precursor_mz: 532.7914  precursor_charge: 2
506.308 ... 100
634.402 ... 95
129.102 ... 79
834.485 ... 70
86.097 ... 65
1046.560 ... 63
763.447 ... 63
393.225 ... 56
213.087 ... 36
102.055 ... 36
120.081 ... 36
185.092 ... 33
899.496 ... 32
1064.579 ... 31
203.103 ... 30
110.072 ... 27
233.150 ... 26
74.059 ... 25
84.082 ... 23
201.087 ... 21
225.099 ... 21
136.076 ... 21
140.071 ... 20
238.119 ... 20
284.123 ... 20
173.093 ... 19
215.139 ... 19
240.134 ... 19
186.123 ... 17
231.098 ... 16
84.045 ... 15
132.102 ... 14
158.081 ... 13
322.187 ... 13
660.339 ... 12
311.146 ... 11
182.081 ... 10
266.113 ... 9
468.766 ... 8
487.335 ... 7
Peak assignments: immonium T at 74.059 | immonium E-H2O at 84.045 | immonium K-NH3 at 84.082 | immonium L/I at 86.097 | a1 at 102.055 | immonium F at 120.081 | internal-TA at 173.093 | internal-AE at 201.087 | a2 at 203.103 | b2-H2O at 213.087 | b2 at 231.098 | b3-H2O at 284.123 | y2 at 322.187 | y3 at 393.225 | y4 at 506.308 | y5 at 634.402 | y6 at 763.447 | y7 at 834.485 | b8 at 899.496 | precursor at 1064.579
Match: ETAEKLARF [99%]
Chemical formula: C47H77N13O15; Mass error: +1.9 ppm; Explained intensity: 64%; From protein: SURP and G-patch domain-containing protein 2 (SUGP2, Q8IX01); Species: Homo sapiens; Observed mass: 1063.568 Da

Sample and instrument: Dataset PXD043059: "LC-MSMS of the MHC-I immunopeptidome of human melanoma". Sample source (organism): Homo sapiens. Conditions of this sample: extract: MHC class I immunoprecipitated peptides. Enzyme: none (no digestion step). The measurements were made on orbitrap.